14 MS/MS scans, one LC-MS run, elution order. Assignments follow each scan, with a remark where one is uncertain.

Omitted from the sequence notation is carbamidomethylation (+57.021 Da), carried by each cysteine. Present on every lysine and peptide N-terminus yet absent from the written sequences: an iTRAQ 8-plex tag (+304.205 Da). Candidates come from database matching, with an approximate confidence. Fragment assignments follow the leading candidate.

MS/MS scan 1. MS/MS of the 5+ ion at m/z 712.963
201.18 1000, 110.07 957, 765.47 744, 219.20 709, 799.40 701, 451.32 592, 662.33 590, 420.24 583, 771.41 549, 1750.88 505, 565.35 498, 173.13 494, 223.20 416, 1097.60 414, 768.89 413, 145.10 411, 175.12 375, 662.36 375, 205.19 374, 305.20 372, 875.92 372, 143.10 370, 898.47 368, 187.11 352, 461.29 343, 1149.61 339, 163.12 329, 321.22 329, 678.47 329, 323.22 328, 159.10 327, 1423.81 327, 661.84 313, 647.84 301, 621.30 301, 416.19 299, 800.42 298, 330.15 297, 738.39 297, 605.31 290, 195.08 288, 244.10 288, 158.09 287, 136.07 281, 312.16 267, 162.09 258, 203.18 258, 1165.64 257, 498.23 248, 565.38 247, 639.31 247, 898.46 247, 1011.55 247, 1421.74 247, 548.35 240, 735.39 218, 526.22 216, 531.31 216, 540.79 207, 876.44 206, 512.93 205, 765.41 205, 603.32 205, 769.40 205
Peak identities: y1+ +K 451.32, y4+ +SIN 765.47, b1+ +D 420.24, b5+ 799.40, b6+ +V 898.47, b7+ +L 1011.55, b10++ +SSH 661.84, b11+ +V 1421.74, b12++ +D 768.89, b12+++ 512.93, b14+ +VD 1750.88, b14++ 875.92, b8-H2O++ 540.79, a5+ 771.41, immonium H 110.07
Possible identities:
1. DGQGHVLSSHVDVDTNTQAENTSVSINK - probable
Modified residues: only the fixed ones; Elemental formula: C134[13C]14H242N44[15N]2O55; Theoretical neutral mass: 3559.7964 Da; Matched intensity: 30%; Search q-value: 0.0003

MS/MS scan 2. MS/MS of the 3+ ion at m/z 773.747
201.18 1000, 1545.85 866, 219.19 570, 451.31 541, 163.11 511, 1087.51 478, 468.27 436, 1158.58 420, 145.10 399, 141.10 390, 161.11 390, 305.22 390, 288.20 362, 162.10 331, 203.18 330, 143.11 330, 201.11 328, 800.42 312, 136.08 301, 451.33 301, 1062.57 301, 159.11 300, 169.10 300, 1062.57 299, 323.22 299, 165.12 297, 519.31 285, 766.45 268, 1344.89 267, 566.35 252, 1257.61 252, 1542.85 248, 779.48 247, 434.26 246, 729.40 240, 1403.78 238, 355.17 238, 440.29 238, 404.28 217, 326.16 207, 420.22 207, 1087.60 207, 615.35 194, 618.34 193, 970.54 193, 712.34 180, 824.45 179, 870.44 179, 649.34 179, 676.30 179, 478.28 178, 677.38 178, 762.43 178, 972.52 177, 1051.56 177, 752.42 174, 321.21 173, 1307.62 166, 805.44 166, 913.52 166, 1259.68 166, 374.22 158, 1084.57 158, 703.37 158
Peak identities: y8+ 1062.57, b1+ +Y 468.27, b2+ +F 615.35, b4+ +GG 729.40, b5+ +A 800.42, b7+ +TA 972.52, b8+ +D 1087.51, b9+ +A 1158.58, y5-H2O+ 805.44, a1+ 440.29, immonium Y 136.08
Possible identities:
1. YFGGATADAVPAAGGEEK - probable
Modified residues: only the fixed ones; Elemental formula: C89[13C]14H159N25[15N]2O33; Theoretical neutral mass: 2318.2004 Da; Matched intensity: 18%; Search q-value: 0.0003

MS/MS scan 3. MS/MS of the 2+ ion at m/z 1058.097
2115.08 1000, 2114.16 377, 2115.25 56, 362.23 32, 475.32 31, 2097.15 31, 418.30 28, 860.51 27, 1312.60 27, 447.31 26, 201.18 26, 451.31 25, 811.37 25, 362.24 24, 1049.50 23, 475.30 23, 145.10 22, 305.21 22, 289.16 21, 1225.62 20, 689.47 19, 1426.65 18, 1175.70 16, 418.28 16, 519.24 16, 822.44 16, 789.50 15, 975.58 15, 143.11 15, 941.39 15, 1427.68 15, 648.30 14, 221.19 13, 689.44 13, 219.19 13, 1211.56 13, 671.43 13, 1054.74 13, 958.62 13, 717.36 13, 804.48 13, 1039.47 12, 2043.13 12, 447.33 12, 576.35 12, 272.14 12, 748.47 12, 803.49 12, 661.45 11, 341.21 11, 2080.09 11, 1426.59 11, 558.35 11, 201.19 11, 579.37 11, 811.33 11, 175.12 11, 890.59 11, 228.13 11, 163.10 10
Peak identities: y1+ +K 451.31, y2+ +Q 579.37, y4+ +PI 789.50, b5+ 860.51, b8+ +SYD 1225.62
Possible identities:
1. LIAEESYDTPIQK - probable
Modified residues: only the fixed ones; Elemental formula: C81[13C]14H155N21[15N]2O30; Theoretical neutral mass: 2114.1721 Da; Matched intensity: 4%; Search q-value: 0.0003; Source protein: Protein SGT1 homolog (Ahy_A05g021902, A0A445CYX8); Residues: 116-128

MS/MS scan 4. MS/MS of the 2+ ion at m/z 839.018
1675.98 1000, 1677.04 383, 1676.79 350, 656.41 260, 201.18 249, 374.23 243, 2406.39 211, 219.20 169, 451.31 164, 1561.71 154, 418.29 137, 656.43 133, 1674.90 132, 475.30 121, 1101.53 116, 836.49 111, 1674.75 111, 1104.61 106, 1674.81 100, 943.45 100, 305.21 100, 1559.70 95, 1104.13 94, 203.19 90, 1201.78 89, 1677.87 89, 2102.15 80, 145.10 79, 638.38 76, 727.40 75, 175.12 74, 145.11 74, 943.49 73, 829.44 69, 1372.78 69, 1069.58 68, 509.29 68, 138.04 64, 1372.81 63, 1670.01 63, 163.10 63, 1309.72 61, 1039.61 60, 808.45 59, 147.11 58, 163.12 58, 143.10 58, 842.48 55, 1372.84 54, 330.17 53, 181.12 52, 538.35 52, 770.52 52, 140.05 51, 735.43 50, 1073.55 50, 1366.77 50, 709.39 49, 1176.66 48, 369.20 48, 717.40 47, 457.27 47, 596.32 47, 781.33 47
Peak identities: y1+ +K 451.31, y2+ +S 538.35, y7+ 1039.61, b1+ +L 418.29, b3+ +GY 638.38, b5-H2O+ 808.45, cleaved tag 305.21
Possible identities:
1. LGYTSLSLSK - probable
Modified residues: only the fixed ones; Elemental formula: C62[13C]14H129N17[15N]2O22; Theoretical neutral mass: 1675.9970 Da; Matched intensity: 9%; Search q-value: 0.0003; Source protein: Dolichyl-diphosphooligosaccharide--protein glycosyltransferase 48 kDa subunit (Ahy_B03g068147, A0A445A8R7); Residues: 381-390

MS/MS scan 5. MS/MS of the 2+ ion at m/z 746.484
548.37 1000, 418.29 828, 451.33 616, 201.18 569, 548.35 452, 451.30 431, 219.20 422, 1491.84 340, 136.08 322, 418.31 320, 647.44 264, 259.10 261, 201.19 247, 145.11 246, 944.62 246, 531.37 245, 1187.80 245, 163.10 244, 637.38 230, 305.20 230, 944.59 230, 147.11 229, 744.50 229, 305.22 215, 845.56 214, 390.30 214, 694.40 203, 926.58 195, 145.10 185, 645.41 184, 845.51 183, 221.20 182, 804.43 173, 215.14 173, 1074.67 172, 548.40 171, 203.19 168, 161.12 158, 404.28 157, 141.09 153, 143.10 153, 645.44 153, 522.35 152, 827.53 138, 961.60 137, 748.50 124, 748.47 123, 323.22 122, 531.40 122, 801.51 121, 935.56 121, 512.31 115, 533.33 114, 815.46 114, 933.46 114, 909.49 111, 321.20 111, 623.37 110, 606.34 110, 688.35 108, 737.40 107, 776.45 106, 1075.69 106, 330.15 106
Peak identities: y1+ +K 451.33, y2+ +P 548.37, y3+ +V 647.44, y4+ +T 748.47, y6+ +NV 961.60, y7+ +L 1074.67, b1+ +I 418.29, b2+ +L 531.37, b4+ +NV 744.50, b5+ +T 845.56, b6+ +V 944.62, y6-NH3+ 944.59, b5-H2O+ 827.53, b6-H2O+ 926.58, a1+ 390.30
Possible identities:
1. ILNVTVPK - secure
Modified residues: only the fixed ones; Elemental formula: C55[13C]14H122N16[15N]2O17; Theoretical neutral mass: 1490.9646 Da; Matched intensity: 34%; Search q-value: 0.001; Source protein: peptidylprolyl isomerase (Ahy_A01g004005, A0A445EUW6); Residues: 550-557

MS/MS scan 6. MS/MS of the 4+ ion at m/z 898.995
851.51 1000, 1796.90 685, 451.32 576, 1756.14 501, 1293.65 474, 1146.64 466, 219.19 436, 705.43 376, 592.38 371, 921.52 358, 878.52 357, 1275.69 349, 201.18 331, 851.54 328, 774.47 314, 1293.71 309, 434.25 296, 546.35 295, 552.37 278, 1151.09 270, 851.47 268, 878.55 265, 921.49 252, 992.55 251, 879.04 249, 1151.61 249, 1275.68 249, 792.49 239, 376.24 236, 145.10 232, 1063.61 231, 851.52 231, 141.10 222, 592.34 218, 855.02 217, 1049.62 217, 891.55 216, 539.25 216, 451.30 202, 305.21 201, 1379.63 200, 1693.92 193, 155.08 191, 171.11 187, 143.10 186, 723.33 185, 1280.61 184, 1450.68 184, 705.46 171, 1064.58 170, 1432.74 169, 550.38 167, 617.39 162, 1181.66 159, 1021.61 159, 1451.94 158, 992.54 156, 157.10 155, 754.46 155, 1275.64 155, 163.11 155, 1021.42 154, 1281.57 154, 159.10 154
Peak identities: y1+ +K 451.32, y2+ +T 552.37, y4+ +TT 754.46, y5+ +P 851.52, y7+ +VA 1021.61, b4+ 705.46, b5+ +S 792.49, b6+ +E 921.52, b7+ +A 992.55, b8+ +A 1063.61, b5-H2O+ 774.47, b9-H2O+ 1146.64, b10-H2O+ 1275.68, int. PSPEQ 539.25
Possible identities:
1. SSLISEAATEPSPSPEQGNGSVAAVAPTTTK - probable
Modified residues: only the fixed ones; Elemental formula: C139[13C]14H254N40[15N]2O56; Theoretical neutral mass: 3591.8729 Da; Matched intensity: 23%; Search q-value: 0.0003

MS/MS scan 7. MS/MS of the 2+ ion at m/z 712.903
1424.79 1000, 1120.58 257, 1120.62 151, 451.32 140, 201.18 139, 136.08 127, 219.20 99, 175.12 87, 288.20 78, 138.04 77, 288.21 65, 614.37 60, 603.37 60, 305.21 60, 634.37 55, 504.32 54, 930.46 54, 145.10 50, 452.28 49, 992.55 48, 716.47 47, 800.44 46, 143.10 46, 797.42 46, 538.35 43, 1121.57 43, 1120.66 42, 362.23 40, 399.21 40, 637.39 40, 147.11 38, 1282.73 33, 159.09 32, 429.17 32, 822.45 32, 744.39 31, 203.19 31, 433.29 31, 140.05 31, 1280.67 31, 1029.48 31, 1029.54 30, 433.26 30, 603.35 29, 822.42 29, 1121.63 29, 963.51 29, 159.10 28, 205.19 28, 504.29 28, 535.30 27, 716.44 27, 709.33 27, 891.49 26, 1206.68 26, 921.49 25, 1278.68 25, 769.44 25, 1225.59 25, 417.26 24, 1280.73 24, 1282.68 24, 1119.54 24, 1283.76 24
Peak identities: y1+ +R 175.12, y2+ +I 288.20, y5+ +YEE 709.33, y6+ +I 822.42, y7+ +V 921.49, y8+ +A 992.55, b1+ +G 362.23, b2+ +A 433.26, b4+ +AV 603.37, b5+ +I 716.47, p+ 1424.79, immonium Y 136.08, cleaved tag 305.21
Possible identities:
1. GAAVIYEEIR - probable
Modified residues: only the fixed ones; Elemental formula: C57[13C]7H105N16[15N]O19; Theoretical neutral mass: 1423.7978 Da; Matched intensity: 40%; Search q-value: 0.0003; Source protein: ATP-dependent 6-phosphofructokinase (PFK, A0A445BU22); Residues: 194-203

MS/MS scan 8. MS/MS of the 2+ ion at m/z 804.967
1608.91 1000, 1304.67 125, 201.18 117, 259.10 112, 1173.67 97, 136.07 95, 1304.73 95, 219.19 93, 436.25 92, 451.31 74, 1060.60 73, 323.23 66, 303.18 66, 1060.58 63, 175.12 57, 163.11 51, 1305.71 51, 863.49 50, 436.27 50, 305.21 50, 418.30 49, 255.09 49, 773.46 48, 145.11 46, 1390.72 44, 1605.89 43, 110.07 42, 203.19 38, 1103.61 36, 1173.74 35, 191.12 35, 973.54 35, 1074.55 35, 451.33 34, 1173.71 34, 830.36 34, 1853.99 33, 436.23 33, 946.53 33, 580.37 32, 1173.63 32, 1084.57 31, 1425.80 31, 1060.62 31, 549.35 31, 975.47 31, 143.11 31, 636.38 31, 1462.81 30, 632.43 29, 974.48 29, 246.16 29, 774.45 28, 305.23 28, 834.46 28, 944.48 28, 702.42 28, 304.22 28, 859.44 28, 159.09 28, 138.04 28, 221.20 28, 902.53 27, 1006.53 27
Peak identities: y2+ +AR 246.16, y6+ 702.42, y7+ +A 773.46, y9+ +AE 973.54, y10+ +S 1060.58, y11+ +I 1173.67, b1+ +M 436.25, b2+ +I 549.35, b3+ +S 636.38, b8+ 1103.61, p+ 1608.91, cleaved tag 305.21
Possible identities:
1. MISAEAPVIFAR - probable
Modified residues: only the fixed ones; Elemental formula: C66[13C]7H121N18[15N]O19S; Theoretical neutral mass: 1607.9012 Da; Matched intensity: 39%; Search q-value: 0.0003

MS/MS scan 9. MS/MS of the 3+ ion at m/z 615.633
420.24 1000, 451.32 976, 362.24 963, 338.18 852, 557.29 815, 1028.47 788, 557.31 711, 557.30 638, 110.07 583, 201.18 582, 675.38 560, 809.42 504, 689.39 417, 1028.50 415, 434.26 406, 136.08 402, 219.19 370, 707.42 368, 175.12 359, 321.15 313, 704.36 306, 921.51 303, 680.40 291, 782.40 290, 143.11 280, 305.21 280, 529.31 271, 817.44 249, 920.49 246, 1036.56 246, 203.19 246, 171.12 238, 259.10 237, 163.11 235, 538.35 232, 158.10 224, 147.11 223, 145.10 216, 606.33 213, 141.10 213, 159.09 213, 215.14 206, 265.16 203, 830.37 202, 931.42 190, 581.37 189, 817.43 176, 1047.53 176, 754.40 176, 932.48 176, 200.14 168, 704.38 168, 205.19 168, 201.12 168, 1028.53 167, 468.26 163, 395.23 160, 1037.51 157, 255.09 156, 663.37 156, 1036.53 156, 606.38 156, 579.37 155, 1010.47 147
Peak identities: y1+ +R 175.12, y2+ +Y 338.18, y6+ 830.37, y7+ +T 931.42, y8+ +P 1028.47, b1+ +D 420.24, b2+ +H 557.30, b3+ +F 704.36, b4+ +L 817.44, y1-NH3+ 158.10, y2-NH3+ 321.15, y8-H2O+ 1010.47, a2+ 529.31, immonium H 110.07, immonium Y 136.08, cleaved tag 305.21
Possible identities:
1. DHFLPTMFVDYR - secure
Modified residues: only the fixed ones; Elemental formula: C79[13C]7H125N20[15N]O22S; Theoretical neutral mass: 1843.9234 Da; Matched intensity: 32%; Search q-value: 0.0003

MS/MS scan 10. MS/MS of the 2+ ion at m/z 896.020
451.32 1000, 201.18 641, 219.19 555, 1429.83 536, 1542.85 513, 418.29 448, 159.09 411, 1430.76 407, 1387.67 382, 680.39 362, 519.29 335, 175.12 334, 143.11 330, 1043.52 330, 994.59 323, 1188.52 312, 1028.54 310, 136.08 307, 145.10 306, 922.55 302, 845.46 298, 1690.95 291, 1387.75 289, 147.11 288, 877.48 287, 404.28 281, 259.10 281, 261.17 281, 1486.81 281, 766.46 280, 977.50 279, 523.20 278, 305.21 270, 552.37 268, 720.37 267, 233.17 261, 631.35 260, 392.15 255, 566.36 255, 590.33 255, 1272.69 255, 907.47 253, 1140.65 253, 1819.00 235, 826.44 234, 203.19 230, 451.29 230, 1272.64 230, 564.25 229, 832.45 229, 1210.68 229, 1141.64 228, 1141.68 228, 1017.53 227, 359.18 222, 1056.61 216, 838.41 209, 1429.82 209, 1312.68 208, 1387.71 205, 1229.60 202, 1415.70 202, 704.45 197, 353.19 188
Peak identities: y1+ +R 175.12, y6+ 590.33, y8+ +IE 832.45, y12+ 1272.69, y13+ +D 1387.71, b1+ +V 404.28, y10-NH3+ 1028.54, b12-NH3+ 1542.85
Possible identities:
1. VDVQNVIETLGSGR - probable
Modified residues: only the fixed ones; Elemental formula: C69[13C]7H131N22[15N]O26; Theoretical neutral mass: 1789.9841 Da; Matched intensity: 12%; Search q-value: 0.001; Source protein: galactinol--sucrose galactosyltransferase (Ahy_B03g068695, A0A445AAQ5); Residues: 401-414

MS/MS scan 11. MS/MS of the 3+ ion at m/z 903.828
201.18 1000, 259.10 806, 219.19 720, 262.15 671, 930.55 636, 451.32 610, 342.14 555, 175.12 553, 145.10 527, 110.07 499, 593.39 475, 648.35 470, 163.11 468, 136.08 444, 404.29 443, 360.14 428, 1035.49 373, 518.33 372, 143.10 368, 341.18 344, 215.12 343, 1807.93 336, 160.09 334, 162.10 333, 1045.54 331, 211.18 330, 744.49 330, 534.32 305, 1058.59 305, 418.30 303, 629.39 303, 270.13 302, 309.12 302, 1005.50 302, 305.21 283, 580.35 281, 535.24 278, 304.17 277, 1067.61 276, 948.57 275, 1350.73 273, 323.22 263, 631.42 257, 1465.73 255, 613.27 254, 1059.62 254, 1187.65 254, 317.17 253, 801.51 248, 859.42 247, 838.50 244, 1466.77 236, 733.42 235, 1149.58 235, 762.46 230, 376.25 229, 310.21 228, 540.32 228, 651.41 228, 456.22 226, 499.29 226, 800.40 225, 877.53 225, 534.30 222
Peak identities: y1+ +R 175.12, b1+ +V 404.29, b2+ +N 518.33, b4+ +LI 744.49, b5+ +G 801.51, b6+ +E 930.55, b7+ +H 1067.61, b7++ 534.32, b9++ +ID 648.35, b13+ 1807.93, y11-CH4SO+ 1187.65, y13-CH4SO+ 1465.73, b16-NH3++ 1045.54, immonium H 110.07, immonium Y 136.08
Possible identities:
1. VNLIGEHIDYEGYSVLPM(ox)AIR - probable
Modified residues: oxidation on M18; Elemental formula: C115[13C]7H193N30[15N]O36S; Theoretical neutral mass: 2708.4150 Da; Matched intensity: 25%; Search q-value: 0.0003

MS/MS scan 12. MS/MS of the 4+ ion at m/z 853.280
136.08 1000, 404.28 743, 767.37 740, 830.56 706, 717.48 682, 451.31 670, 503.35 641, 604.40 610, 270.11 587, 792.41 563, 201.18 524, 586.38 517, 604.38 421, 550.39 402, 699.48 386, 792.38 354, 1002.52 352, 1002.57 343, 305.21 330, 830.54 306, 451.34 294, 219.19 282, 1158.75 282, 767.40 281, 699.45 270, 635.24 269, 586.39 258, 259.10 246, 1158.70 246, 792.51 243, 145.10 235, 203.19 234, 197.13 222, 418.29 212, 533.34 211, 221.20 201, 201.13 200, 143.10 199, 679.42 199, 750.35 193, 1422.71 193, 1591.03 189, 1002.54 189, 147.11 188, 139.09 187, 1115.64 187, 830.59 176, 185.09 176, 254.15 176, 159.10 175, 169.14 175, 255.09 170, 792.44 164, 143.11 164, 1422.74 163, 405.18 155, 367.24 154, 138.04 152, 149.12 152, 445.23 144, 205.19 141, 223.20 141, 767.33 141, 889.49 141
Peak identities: y1+ +K 451.31, y2+ +V 550.39, y4+ +LE 792.51, y8+ 1158.75, y9+ +K 1591.03, b1+ +V 404.28, b2+ +V 503.35, b3+ +T 604.40, b4+ +I 717.48, b5+ +L 830.56, b3-H2O+ 586.39, b4-H2O+ 699.48, int. PVG 254.15, int. PGD 270.11, immonium Y 136.08, cleaved tag 305.21
Possible identities:
1. VVTILPGDYSDLELKPVGILEVK - probable
Modified residues: only the fixed ones; Elemental formula: C137[13C]21H265N34[15N]3O44; Theoretical neutral mass: 3409.0252 Da; Matched intensity: 40%; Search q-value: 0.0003; Source protein: Synaptotagmin (Ahy_A01g001268, A0A445EMS9); Residues: 252-274

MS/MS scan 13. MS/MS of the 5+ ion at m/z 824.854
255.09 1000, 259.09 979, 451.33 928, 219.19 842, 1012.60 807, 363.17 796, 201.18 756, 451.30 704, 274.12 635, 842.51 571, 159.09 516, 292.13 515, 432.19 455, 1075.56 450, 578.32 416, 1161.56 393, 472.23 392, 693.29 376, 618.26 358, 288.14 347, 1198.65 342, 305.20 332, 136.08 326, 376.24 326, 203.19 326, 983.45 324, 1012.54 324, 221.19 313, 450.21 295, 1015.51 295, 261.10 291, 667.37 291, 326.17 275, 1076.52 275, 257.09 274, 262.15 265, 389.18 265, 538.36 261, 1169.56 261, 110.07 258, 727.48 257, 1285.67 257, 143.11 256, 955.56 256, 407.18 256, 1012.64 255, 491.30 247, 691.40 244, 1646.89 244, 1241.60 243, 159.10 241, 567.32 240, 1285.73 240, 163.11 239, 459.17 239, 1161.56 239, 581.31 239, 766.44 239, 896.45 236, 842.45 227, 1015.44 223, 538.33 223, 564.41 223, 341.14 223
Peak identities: y1+ +K 451.33, y23+++ 1075.56, b8+ 1161.56, b6-H2O+ 1015.51, immonium H 110.07, immonium W 159.09
Possible identities:
1. ELSFDHGAPFFSVSKPEVQSIVQEWESK - uncertain

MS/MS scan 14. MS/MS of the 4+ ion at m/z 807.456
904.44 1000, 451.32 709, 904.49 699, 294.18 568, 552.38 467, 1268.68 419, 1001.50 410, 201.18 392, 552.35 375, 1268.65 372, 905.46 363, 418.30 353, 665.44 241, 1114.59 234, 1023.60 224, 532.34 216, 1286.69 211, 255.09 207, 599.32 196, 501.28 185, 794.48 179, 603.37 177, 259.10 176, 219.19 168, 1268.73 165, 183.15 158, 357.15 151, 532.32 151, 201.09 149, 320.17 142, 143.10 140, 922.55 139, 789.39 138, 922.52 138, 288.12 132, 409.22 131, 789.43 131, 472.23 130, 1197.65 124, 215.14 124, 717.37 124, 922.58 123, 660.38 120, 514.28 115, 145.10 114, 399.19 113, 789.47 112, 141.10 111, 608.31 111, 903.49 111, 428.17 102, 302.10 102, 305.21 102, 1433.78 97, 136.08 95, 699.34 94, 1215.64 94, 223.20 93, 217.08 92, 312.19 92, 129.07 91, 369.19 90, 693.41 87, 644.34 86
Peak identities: y1+ +K 451.32, y2+ +T 552.38, y3+ +L 665.44, y4+ +E 794.48, y6+ +GA 922.55, y7+ +T 1023.60, b1+ +L 418.30, b2+ +N 532.34, b3+ +A 603.37, b5+ +GE 789.43, b8+ +DPI 1114.59, b9+ +T 1215.64, b10+ +A 1286.69, b11+ +F 1433.78, b9-H2O+ 1197.65, b10-H2O+ 1268.68, int. PIT-H2O 294.18, int. GED 302.10, int. PIT 312.19, cleaved tag 305.21
Possible identities:
1. LNAGEDPITAFVLSSEAALTGAELTK - secure
Modified residues: only the fixed ones; Elemental formula: C129[13C]14H236N34[15N]2O47; Theoretical neutral mass: 3225.7594 Da; Matched intensity: 37%; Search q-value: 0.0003

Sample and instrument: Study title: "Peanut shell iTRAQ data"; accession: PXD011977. Species: Arachis hypogaea. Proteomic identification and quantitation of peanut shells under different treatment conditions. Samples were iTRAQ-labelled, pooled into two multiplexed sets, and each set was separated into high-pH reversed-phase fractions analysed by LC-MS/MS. Experimental condition: run type: fraction series; material: shell; extract: high-pH reversed-phase peptide fraction; itraq channels: mixed treatment conditions. The peptides come from proteins digested with trypsin. Data were collected on TripleTOF 5600.